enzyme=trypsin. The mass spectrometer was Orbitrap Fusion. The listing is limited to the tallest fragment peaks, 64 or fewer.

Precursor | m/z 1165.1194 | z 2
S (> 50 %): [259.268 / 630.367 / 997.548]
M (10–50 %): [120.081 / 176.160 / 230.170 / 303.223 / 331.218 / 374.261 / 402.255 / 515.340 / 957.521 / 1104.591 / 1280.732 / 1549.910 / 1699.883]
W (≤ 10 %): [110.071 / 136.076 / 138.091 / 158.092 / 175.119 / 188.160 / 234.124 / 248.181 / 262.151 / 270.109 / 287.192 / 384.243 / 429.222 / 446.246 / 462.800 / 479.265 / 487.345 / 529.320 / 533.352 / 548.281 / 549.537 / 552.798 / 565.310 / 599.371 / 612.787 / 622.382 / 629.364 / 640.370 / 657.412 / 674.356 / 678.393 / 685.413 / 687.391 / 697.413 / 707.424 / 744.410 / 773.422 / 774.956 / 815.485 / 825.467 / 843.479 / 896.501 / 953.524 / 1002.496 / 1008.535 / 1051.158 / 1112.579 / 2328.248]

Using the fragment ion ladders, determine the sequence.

Precursor m/z 1165.1194, charge 2+, neutral mass 2328.224 Da.

Here is the y series, read from the C-terminus and starting from water plus a proton (19.018):
y1 175.119: +156.101 = R
y ion 565.310: +390.191 = a stretch of undetermined residues
y ion 678.393: +113.083 = L/I
y ion 825.467: +147.074 = F
y ion 896.501: +71.034 = A
y ion 997.548: +101.047 = T
y ion 1112.579: +115.031 = D
y ion 1699.883: +587.304 = a stretch of undetermined residues
Spacing between the final y ion and MH+: 629.35 = a stretch of undetermined residues

Beginning at a proton (1.007), read the b ions from the N-terminus:
b1 331.218: +330.211 = T with the terminal +229.16
b2 402.255: +71.037 = A
b3 515.340: +113.085 = L/I
b4 630.367: +115.027 = D
b5 687.391: +57.024 = G
b6 744.410: +57.019 = G
b7 843.479: +99.069 = V
b8 957.521: +114.042 = N
b9 1104.591: +147.070 = F

The complement of y 1112.579 lies 113.07 from b 1104.591: L/I

These steps get as far as [+229.1629]-TALDGGVNFLDTAFL[gap 390.191]R, leaving the gaps open. L stands for leucine or isoleucine, which have the same mass.

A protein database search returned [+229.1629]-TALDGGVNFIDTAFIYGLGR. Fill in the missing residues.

390.191: YGLG, 390.190 by calculation
Total: 2328.232 Da calculated, 2328.224 Da from the precursor.

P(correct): 98%
Assignments: 120.081: F immonium | 136.076: Y immonium | 158.092: y1-NH3 | 175.119: y1 | 230.170: tag ion | 303.223: a1 | 331.218: b1 | 374.261: a2 | 384.243: b2-H2O | 402.255: b2 | 487.345: a3 | 515.340: b3 | 548.281: y5-NH3 | 565.310: y5 | 630.367: b4 | 678.393: y6 | 687.391: b5 | 744.410: b6 | 815.485: a7 | 825.467: y7 | 843.479: b7 | 896.501: y8 | 957.521: b8 | 997.548: y9 | 1104.591: b9 | 1112.579: y10 | 1699.883: y16